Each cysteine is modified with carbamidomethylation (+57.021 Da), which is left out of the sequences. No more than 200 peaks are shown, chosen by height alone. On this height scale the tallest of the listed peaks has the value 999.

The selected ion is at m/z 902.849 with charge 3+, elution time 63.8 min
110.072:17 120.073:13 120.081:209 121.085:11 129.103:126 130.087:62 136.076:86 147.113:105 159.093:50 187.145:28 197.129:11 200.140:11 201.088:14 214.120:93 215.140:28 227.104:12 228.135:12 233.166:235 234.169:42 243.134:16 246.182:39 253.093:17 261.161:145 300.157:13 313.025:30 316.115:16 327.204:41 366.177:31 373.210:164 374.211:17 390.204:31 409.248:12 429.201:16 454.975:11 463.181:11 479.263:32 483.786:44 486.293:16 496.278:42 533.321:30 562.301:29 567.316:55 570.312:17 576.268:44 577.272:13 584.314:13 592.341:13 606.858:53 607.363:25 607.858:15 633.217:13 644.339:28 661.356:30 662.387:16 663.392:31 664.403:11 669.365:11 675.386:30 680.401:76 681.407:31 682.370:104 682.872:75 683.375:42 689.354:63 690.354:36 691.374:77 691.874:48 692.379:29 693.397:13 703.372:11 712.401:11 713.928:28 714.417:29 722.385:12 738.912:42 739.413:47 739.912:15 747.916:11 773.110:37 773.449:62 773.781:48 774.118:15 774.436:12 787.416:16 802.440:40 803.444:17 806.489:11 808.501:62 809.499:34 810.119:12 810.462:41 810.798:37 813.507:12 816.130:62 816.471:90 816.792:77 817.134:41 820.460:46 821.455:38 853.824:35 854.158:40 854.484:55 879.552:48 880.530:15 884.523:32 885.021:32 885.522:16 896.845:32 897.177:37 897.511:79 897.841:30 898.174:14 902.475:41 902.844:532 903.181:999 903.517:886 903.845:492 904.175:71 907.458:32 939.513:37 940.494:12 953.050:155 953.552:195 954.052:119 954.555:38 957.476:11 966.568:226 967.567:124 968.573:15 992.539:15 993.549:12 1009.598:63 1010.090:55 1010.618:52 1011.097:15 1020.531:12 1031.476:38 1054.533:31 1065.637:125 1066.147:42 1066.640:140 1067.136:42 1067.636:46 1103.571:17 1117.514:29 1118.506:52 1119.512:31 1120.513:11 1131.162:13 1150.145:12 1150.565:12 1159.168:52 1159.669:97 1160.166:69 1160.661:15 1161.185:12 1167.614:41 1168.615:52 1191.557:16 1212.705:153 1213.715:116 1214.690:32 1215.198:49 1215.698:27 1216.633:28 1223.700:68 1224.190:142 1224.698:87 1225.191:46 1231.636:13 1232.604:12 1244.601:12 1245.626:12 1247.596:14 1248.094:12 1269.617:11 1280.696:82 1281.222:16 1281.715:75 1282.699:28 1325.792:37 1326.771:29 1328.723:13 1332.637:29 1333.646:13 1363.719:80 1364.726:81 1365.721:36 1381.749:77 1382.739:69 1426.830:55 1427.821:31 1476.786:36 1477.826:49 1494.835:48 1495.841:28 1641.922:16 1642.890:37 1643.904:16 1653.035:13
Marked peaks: 147.113 is y1, 246.182 is y2, 409.248 is y3, 496.278 is y4, 567.316 is y5, 680.401 is y6, 808.501 is y7, 966.568 is y9, 483.786 is y9^2, 1065.637 is y10, 533.321 is y10^2, 1212.705 is y11, 606.858 is y11^2, 1325.792 is y12, 663.392 is y12^2, 1426.830 is y13, 713.928 is y13^2, 884.523 is y16^2, 953.050 is y17^2, 1009.598 is y18^2, 1159.168 is y21^2, 773.110 is y21^3, 1223.700 is y22^2, 816.130 is y22^3, 853.824 is y23^3, 261.161 is b2, 390.204 is b3, 576.268 is b5, 689.354 is b6, 802.440 is b7, 1054.533 is b9, 1167.614 is b10, 584.314 is b10^2, 1280.696 is b11, 1381.749 is b12, 691.374 is b12^2, 1494.835 is b13, 747.916 is b13^2, 129.103 is y1-H2O, 130.087 is y1-NH3, 662.387 is y6-H2O, 1214.690 is y22-H2O^2, 1363.719 is b12-H2O, 682.370 is b12-H2O^2, 738.912 is b13-H2O^2, 233.166 is a2, 661.356 is a6, 896.845 is prec-H2O^3, 902.844 is prec^3, 187.145 is LT-CO internal, 197.129 is LT-H2O internal, 200.140 is AK internal, 215.140 is LT internal, 243.134 is LE internal, 253.093 is HD internal, 300.157 is LEG internal, 316.115 is EGE internal, 366.177 is IHD internal, 429.201 is LEGE internal, 479.263 is LIHD internal, 110.072 is immonium H, 120.081 is immonium F, 136.076 is immonium Y, 121.085 is immonium F+i, 234.169 is a2+i, 577.272 is b5+i, 607.363 is y11^2+i, 681.407 is y6+i, 682.872 is b12-H2O^2+i, 683.375 is b12-H2O^2+2i, 690.354 is b6+i, 691.874 is b12^2+i, 692.379 is b12^2+2i, 739.413 is b13-H2O^2+i, 739.912 is b13-H2O^2+2i, 773.449 is y21^3+i, 773.781 is y21^3+2i, 774.118 is y21^3+3i, 803.444 is b7+i, 809.499 is y7+i, 816.471 is y22^3+i, 854.158 is y23^3+i, 885.021 is y16^2+i, 885.522 is y16^2+2i, 897.177 is prec-H2O^3+i, 897.511 is prec-H2O^3+2i, 897.841 is prec-H2O^3+3i, 903.181 is prec^3+i, 903.517 is prec^3+2i, 903.845 is prec^3+3i, 953.552 is y17^2+i, 954.052 is y17^2+2i, 954.555 is y17^2+3i, 967.567 is y9+i, 968.573 is y9+2i, 1066.640 is y10+i, 1067.636 is y10+2i, 1159.669 is y21^2+i, 1160.166 is y21^2+2i, 1160.661 is y21^2+3i, 1168.615 is b10+i, 1213.715 is y11+i, 1215.198 is y22-H2O^2+i, 1215.698 is y22-H2O^2+2i, 1364.726 is b12-H2O+i, 1365.721 is b12-H2O+2i, 1427.821 is y13+i, 1495.841 is b13+i
Best match: FLEGELIHDLLTIFVSAKLASYVK [99%]
Mods: none; Explained intensity: 76%

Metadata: The sample was prepared from Homo sapiens. Protease: trypsin. Spectra were acquired by HCD fragmentation.